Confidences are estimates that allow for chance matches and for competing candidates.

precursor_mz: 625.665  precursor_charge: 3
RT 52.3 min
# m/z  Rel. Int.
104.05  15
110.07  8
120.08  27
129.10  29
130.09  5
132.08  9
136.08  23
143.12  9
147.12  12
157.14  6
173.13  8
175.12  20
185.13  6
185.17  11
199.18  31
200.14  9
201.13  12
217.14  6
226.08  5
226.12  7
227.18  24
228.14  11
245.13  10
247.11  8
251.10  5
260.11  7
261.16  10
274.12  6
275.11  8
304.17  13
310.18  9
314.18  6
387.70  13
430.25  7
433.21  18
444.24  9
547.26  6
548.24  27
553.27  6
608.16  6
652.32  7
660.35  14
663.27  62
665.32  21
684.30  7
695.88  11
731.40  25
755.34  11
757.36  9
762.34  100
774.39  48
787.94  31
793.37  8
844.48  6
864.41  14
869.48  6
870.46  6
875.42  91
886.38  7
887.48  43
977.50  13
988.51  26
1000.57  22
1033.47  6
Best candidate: MKTDAINILIVDDEER
Match confidence: high, 99%
Elemental formula: C79H135N21O29S; Explained intensity: 59%; Source protein: Response regulator transcription factor (RAK27_17465, A0AAW9JV89); Protein positions: 1-16; Species: Carnobacterium maltaromaticum; Stretches of unproven order: M1-A5
Fragment assignments:
762.34  y6
875.42  y7
663.27  y5
774.39  b7
887.48  b8
199.18  internal IL-CO
548.24  y4
988.51  y8
227.18  internal IL
1000.57  b9
175.12  y1
433.21  y3
104.05  imm(M)
660.35  b6
387.70  b7^2+
304.17  y2
228.14  internal IN
757.36  b7-NH3
444.24  b8^2+
200.14  internal IN-CO
185.13  internal AI
157.14  internal AI-CO
547.26  b5
870.46  b8-NH3

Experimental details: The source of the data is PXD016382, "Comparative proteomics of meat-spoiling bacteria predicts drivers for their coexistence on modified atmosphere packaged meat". Conditions of this sample: material: bacterial cells; medium: meat simulation medium; time: exponential growth phase. Digestion was done with trypsin. The mass spectrometer used was Q Exactive HF-X, with HCD as the fragmentation method.